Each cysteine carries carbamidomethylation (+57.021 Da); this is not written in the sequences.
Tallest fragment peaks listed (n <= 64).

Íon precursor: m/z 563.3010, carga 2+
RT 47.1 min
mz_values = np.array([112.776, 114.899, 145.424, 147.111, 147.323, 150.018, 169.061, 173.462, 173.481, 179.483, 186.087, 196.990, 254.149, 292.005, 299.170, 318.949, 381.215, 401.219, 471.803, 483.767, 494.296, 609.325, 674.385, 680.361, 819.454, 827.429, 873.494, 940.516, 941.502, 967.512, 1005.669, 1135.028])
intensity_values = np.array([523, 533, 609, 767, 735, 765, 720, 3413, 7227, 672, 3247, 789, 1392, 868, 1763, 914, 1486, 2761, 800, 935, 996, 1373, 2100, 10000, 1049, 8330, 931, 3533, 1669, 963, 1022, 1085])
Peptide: ANLFADIYAK (prob. 0.99)
PTMs: none | Monoisotopic mass: 1124.5866 Da | Precursor mass error: +0.7 ppm | Bonds covered: 7 of 9 | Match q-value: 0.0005 | Protein match: Pyruvate dehydrogenase E1 component subunit alpha (pda1, B6JZG7) | Measured neutral mass: 1124.587 Da | Order not fixed by the main ion series: A1-N2, Y8-A9
Interpreted peaks:
- y1, 147.111
- b2-NH3, 169.061
- b2, 186.087
- b3, 299.170
- y3, 381.215
- y4, 494.296
- y5, 609.325
- y6, 680.361
- y7, 827.429
- y8, 940.516

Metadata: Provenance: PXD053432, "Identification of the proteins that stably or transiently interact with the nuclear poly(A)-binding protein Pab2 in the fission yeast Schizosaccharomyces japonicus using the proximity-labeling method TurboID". The sample was taken from Schizosaccharomyces japonicus. Recorded for this sample: material: vegetative cells; genotype: parental strain (untagged); treatment: no bait (parental control); extract: streptavidin enrichment of biotinylated proteins. The digestion used trypsin. Mass spectrometer Orbitrap Fusion, fragmentation HCD.